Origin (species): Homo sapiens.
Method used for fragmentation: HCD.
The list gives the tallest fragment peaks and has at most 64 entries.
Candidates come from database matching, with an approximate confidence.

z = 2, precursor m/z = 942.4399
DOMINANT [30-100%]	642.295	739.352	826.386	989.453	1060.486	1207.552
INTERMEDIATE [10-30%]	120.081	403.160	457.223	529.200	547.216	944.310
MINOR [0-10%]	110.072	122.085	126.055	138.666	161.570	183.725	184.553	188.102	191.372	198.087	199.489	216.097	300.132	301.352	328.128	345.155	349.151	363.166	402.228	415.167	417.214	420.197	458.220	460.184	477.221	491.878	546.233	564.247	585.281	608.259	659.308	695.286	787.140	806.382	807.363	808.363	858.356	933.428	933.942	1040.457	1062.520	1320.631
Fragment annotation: 110.07 is imm(H), 120.08 is imm(F), 188.10 is a2+, 198.09 is b2-H2O+, 216.10 is b2+, 345.16 is b3-H2O+, 349.15 is internal-SFGG, 363.17 is b3+, 403.16 is b4-NH3+, 420.20 is internal-PGGAH, 457.22 is y4+, 460.18 is b5-NH3+, 477.22 is internal-PGGAHG, 546.23 is b6-H2O+, 547.22 is b6-NH3+, 564.25 is b6+, 585.28 is y6+, 642.30 is y7+, 659.31 is b7-H2O+, 739.35 is y8+, 806.38 is b8-H2O+, 807.36 is b8-NH3+, 826.39 is y9+, 933.43 is precursor-H2O++, 989.45 is y10+, 1060.49 is y11+, 1207.55 is y12+, 1320.63 is y13+
Best hit: QSFGGSLFAYSPGGAHGML
Reliability: confident, 99%
Mods: none
Protein: AT-rich interactive domain-containing protein 3A (ARID3A, Q99856)
Residues the ladder does not order: Q1-S2, G4-S6, G14-A15, H16-L19